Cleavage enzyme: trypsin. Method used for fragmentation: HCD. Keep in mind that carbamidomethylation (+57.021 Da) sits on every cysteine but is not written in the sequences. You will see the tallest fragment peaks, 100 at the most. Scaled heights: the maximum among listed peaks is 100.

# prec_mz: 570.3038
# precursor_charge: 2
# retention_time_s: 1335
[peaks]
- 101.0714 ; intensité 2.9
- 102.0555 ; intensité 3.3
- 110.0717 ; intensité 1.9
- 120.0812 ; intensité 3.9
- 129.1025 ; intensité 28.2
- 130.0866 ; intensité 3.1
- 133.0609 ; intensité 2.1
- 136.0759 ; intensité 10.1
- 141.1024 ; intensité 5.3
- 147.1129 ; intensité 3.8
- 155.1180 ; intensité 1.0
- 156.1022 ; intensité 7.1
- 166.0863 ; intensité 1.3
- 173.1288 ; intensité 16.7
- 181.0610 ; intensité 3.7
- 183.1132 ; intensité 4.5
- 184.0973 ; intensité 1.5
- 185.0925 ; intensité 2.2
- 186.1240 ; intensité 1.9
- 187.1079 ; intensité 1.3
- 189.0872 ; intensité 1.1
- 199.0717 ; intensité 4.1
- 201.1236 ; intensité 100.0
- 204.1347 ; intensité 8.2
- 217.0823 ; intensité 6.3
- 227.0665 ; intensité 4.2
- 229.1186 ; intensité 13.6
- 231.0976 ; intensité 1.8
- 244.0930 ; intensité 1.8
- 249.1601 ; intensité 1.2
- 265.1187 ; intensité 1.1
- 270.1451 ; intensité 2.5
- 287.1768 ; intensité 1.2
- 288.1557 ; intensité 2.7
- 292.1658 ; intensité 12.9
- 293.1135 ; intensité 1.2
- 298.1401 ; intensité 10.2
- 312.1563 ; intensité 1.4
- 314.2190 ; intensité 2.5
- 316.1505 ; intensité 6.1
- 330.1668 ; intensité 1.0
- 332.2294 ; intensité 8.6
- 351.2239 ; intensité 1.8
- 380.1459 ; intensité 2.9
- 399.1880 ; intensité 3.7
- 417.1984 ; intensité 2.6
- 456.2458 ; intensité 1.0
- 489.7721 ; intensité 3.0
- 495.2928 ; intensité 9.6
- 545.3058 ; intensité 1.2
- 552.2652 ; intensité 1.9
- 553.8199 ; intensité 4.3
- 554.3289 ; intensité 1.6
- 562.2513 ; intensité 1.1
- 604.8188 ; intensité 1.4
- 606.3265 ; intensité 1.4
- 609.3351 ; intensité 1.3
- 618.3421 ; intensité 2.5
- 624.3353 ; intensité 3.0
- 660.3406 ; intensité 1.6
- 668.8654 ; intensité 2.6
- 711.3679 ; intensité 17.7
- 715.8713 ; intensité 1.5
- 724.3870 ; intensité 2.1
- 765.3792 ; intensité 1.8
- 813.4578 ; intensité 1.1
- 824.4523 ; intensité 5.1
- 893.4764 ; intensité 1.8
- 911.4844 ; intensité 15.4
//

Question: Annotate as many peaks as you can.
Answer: y1 = 147.11, y2 = 204.13, y3 = 332.23, y4 = 495.29, y5 = 624.34, y6 = 711.37, y7 = 824.45, y8 = 911.48, y8++ = 456.25, b2 = 229.12, b3 = 316.15, y1-H2O = 129.10, y1-NH3 = 130.09, y2-H2O = 186.12, y2-NH3 = 187.11, y3-H2O = 314.22, y5-H2O = 606.33, y8-H2O = 893.48, b3-H2O = 298.14, a2 = 201.12, a3 = 288.16, internal-SE-CO = 189.09, internal-SE-H2O = 199.07, internal-SE = 217.08, internal-EY-CO = 265.12, internal-YK = 292.17, internal-EY = 293.11, internal-LSE-H2O = 312.16, internal-LSE = 330.17, internal-SEY = 380.15, internal-SLSE = 417.20, Imm-E = 102.06, Imm-Y = 136.08

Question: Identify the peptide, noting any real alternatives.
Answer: DISLSEYKGK (prob. 0.99)

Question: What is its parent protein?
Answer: Peroxiredoxin-1 (Prdx1, P35700), residues 28 to 37.

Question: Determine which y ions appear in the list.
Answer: y1, y2, y3, y4, y5, y6, y7 and y8.

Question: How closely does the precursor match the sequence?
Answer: The calculated m/z is 570.3008, so the error is +5.3 ppm.

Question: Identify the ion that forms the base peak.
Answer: It is a2 at m/z 201.1236: the first 2 residues (DI), charge 1+, minus CO.